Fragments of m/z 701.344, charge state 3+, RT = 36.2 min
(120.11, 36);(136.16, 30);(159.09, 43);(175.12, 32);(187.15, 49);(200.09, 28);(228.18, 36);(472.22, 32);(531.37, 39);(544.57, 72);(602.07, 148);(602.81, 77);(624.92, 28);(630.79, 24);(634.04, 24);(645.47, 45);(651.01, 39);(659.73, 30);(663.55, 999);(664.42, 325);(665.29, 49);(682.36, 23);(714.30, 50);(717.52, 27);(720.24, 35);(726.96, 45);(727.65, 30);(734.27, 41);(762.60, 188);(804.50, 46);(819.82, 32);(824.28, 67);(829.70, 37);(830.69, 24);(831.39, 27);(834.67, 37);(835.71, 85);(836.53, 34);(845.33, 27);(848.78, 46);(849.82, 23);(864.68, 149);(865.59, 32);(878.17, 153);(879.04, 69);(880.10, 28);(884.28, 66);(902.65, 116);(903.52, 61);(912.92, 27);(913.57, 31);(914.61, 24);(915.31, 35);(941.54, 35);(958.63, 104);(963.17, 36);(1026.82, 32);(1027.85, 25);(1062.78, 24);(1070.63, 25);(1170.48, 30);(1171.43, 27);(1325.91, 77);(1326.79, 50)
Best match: GESTGFAYSDQISLDSLRR
Match confidence: 99%
Other contenders: none found
Mods: none | Intensity explained: 48% | Protein: Metalloprotease TldD homolog (tldD, P57478) | Precursor neutral mass: 2101.010 Da | Residues the ladder does not order: G1-E2, S3-T4, Q11-D15, S16-R18
Annotated peaks: 175.12: y1+ +R, 531.37: y4+ +SLR, 544.57: y9++, 602.07: y10++ +D, 645.47: y11++ +S, 726.96: y12++ +Y, 762.60: y13++ +A, 835.71: y14++ +F, 864.68: y15++ +G, 958.63: y17++ +ST, 187.15: b2+ +GE, 941.54: y8-H2O+, 663.55: b13-H2O++, 159.09: a2+, 120.11: imm. F, 136.16: imm. Y

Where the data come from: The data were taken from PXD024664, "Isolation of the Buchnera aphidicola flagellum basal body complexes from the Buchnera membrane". The sample derives from Buchnera aphidicola str. APS (Acyrthosiphon pisum). Buchnera cells isolated from pea aphids, lysed (lysozyme, EDTA, Triton, DNase), pH 10, 5000g spins, 30,000g pellet in TET buffer; SDS-PAGE bands excised; C18 nanoLC-MS/MS on Orbitrap Fusion, HCD; SEQUEST/Proteome Discoverer. The sample: strain: APS (symbiont of Acyrthosiphon pisum); material: Buchnera cells isolated from pea aphids; host: Acyrthosiphon pisum line LSR1, 4th instar. Proteolytic enzyme: trypsin. MS used: Orbitrap Fusion. Fragment tolerance: 0.5 m/z.